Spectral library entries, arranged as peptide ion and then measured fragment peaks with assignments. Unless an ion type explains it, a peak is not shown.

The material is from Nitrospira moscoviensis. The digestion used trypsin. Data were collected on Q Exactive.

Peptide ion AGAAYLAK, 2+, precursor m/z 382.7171
84.081, 42 = immonium K-NH3
86.097, 57 = immonium L/I
101.071, 67 = a2
115.087, 20 = internal AA-CO
129.065, 100 = b2
129.102, 60 = y1-H2O
130.086, 24 = y1-NH3
136.075, 49 = immonium Y
143.081, 14 = internal AA
147.112, 60 = y1
200.102, 42 = b3
200.139, 9 = y2-H2O
207.112, 9 = internal AY-CO
218.149, 62 = y2
235.106, 23 = internal AY
277.153, 9 = internal YL
306.142, 19 = internal AAY
331.232, 29 = y3
348.191, 20 = internal AYL
363.165, 12 = internal GAAY
494.295, 23 = y4
565.336, 22 = y5
Assignment confidence: firm

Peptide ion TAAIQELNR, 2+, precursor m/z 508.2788
74.060, 17 = a1
84.045, 7 = immonium E-H2O
86.097, 87 = immonium L/I
87.055, 14 = immonium N
101.071, 19 = immonium Q
145.096, 95 = a2
157.133, 32 = internal AI-CO
173.091, 100 = b2
175.118, 22 = y1
185.128, 7 = internal AI
244.128, 66 = b3
258.108, 7 = internal QE
272.134, 7 = y2-NH3
289.162, 8 = y2
321.171, 11 = y5-H2O++
402.244, 17 = y3
531.286, 27 = y4
641.334, 9 = y5-H2O
642.319, 17 = y5-NH3
659.344, 59 = y5
772.427, 25 = y6
843.465, 36 = y7
Assignment confidence: firm

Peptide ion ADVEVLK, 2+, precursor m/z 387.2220
72.081, 96 = immonium V
84.081, 29 = immonium K-NH3
86.097, 100 = immonium L/I
102.055, 24 = immonium E
129.102, 34 = y1-H2O
130.086, 25 = y1-NH3
147.112, 48 = y1
159.076, 48 = a2
187.070, 34 = b2
187.106, 14 = internal DV-CO
201.122, 16 = internal VE-CO
215.101, 12 = internal DV
229.117, 48 = internal VE
260.195, 39 = y2
328.185, 23 = internal VEV
344.144, 25 = internal DVE
359.263, 21 = y3
443.212, 8 = internal DVEV
488.304, 17 = y4
587.372, 19 = y5
Assignment confidence: firm